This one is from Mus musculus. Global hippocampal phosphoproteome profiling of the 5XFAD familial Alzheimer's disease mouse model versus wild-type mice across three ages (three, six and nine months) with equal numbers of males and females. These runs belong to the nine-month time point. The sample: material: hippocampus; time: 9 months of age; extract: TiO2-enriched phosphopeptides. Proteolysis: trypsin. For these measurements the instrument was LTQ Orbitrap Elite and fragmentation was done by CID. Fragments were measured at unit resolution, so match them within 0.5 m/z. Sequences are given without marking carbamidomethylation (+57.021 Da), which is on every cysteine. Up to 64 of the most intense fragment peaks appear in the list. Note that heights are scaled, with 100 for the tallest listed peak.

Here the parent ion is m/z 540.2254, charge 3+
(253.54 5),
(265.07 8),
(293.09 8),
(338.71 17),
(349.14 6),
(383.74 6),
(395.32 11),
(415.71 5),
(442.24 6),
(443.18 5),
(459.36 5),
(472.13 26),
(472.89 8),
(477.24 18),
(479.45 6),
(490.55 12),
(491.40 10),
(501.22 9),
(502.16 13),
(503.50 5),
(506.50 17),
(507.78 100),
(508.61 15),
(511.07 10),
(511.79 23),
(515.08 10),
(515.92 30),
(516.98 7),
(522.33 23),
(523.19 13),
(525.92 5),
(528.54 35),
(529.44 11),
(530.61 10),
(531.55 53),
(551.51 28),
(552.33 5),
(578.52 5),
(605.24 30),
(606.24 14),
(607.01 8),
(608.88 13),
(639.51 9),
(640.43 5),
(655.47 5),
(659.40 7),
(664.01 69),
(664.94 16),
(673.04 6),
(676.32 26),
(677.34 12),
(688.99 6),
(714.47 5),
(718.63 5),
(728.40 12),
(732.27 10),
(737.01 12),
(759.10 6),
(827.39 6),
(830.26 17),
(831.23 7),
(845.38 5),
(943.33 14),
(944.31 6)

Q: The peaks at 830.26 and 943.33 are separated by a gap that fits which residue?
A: The gap equals 113.07 and corresponds to leucine or isoleucine (L/I), which has a residue mass of 113.08.

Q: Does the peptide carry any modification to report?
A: Yes. Reportable: phosphorylation on S3.

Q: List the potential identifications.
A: AFS[Phospho]EDEALAQQDSK (0.99)

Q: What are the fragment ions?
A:
338.71: y6²⁺
349.14: y3
395.32: y7²⁺
415.71: b7²⁺
472.13: b8²⁺
477.24: y4
515.08: b4
605.24: y5
606.24: y5+i
676.32: y6
677.34: y6+i
732.27: b7-H3PO4
737.01: b13²⁺
759.10: b6
830.26: b7
831.23: b7+i
845.38: b8-H3PO4
943.33: b8
944.31: b8+i

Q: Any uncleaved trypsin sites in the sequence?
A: No site was missed.

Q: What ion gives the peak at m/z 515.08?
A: m/z 515.08 is b4: the first 4 residues (AFSE), charge 1+.